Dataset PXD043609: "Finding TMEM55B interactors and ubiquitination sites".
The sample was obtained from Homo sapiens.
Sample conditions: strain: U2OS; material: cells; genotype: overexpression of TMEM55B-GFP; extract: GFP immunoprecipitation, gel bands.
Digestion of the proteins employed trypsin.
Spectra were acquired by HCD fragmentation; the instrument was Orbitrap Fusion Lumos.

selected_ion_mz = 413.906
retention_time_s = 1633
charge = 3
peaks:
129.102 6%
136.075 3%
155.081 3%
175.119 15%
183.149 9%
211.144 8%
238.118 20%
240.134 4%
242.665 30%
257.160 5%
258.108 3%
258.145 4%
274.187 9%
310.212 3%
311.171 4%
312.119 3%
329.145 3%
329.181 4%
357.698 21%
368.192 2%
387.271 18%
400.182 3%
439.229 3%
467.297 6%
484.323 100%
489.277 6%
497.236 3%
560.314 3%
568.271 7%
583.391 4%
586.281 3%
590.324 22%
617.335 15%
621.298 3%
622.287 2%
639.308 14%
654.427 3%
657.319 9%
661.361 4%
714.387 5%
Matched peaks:
ion	m/z
y1 +R	175.12
y2 +V	274.19
y3 +L	387.27
y4 +P	484.32
y4 2+	242.67
y5 +V	583.39
y6 +A	654.43
b2 +EK	258.15
b5 +QEA	586.28
b6 +A	657.32
y2-NH3	257.16
y4-NH3	467.30
b2-H2O	240.13
b3-H2O	368.19
b4-H2O	497.24
b5-H2O	568.27
b6-H2O	639.31
internal PL-CO	183.15
internal PL	211.14
internal QE	258.11
internal VPL	310.21
internal QEA	329.15
internal QEAA	400.18
Peptide call: EKQEAAVPLVR (near certain)
Calculated monoisotopic mass: 1238.6983 Da; Matched intensity: 68%; Backbone bonds with an ion: 7 of 10; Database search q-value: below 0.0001; Taxon: Homo sapiens; Measured neutral mass: 1238.696 Da; Order not fixed by the main ion series: E1-K2, Q3-A5